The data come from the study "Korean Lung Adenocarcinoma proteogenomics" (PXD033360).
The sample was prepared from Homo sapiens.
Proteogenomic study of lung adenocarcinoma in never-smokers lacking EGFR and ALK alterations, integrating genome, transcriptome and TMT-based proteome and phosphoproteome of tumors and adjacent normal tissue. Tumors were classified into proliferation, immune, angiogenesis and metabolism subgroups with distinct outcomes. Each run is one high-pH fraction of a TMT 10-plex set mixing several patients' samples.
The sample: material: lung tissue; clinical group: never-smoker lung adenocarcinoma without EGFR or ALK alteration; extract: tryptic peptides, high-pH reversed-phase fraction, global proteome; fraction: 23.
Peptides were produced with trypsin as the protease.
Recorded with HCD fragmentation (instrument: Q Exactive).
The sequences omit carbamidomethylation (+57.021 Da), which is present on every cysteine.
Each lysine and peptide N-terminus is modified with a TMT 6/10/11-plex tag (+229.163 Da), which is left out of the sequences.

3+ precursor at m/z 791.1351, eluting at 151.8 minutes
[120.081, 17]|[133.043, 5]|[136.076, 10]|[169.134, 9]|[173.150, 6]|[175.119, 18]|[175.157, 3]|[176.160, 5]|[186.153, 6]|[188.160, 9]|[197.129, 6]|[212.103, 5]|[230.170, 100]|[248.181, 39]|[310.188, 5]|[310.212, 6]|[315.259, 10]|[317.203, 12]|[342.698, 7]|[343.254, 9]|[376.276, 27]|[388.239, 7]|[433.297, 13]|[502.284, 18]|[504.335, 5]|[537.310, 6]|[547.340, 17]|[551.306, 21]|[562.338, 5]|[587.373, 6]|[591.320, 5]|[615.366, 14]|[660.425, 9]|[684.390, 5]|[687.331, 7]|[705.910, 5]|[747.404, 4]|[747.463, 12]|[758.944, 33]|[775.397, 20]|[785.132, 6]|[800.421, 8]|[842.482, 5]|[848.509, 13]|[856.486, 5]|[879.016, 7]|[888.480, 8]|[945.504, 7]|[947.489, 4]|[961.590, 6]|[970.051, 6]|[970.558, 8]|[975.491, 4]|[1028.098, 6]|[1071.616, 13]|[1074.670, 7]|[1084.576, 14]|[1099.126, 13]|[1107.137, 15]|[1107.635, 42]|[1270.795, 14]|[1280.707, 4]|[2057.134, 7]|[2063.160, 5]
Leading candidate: SANICIGRPVLLTSLNGK
Chance of being right: 99%
Modifications: only the fixed ones
Theoretical neutral mass: 2370.3823 Da
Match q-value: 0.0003
From protein: ATPase family gene 2 protein homolog A (AFG2A, Q8NB90)
Protein's organism: Homo sapiens
Precursor neutral mass: 2370.383 Da
Order taken from the database: none
Peak assignments: tag ion = 230.170 | y1 = 376.276 | b8++ = 551.306 | b5 = 775.397 | b3 = 502.284 | y3 = 547.340 | b8-NH3 = 1084.576 | b4 = 615.366 | y10 = 1270.795 | y6 = 848.509 | y2 = 433.297 | y5 = 747.463 | b1 = 317.203 | y4 = 660.425 | b6 = 888.480 | b16++ isotope = 970.558 | b7 = 945.504 | b2 = 388.239 | y8 = 1074.670 | y14++ = 879.016 | y9++ = 587.373 | y17++ = 1028.098 | y7 = 961.590 | b16++ = 970.051 | parent-H2O+++ = 785.132 | internal-PVL = 310.212 | b11++ = 705.910 | b9-NH3++ = 591.320 | C(cam) immonium = 133.043 | b14++ = 856.486 | a5 = 747.404 | b10-NH3 = 1280.707